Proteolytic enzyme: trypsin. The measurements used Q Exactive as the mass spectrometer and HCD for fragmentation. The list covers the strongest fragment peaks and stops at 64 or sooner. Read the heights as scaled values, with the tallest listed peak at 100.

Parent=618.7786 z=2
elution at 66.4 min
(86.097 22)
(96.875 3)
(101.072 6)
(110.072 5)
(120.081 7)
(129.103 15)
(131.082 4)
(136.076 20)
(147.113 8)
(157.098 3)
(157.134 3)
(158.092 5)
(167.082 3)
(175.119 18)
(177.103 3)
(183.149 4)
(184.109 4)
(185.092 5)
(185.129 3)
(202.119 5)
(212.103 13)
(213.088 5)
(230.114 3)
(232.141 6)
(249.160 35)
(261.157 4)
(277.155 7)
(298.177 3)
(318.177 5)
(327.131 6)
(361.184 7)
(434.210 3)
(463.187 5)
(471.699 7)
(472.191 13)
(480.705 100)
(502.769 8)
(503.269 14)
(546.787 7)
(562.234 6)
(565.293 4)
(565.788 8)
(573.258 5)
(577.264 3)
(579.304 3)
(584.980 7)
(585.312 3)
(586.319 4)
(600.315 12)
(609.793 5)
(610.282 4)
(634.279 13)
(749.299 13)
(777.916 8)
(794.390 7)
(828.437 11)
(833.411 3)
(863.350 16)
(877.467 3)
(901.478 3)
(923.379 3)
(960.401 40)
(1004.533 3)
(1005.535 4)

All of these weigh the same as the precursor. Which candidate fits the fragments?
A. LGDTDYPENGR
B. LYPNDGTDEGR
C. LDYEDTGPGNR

Answer: B, LYPNDGTDEGR. Matched fragment ions of the b and y series: 3 for A, 11 for B and 2 for C.

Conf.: confident, 99%
Ions assigned:
y9^2	480.705
y9	960.401
a2	249.160
imm L/I	86.097
imm Y	136.076
y1	175.119
y8	863.350
y6	634.279
y7	749.299
int. PN	212.103
y9-NH3^2	472.191
b2	277.155
y3	361.184
y9-H2O^2	471.699
int. PND	327.131
y2	232.141
y10^2	562.234
y1-NH3	158.092
int. PN-CO	184.109
y5	577.264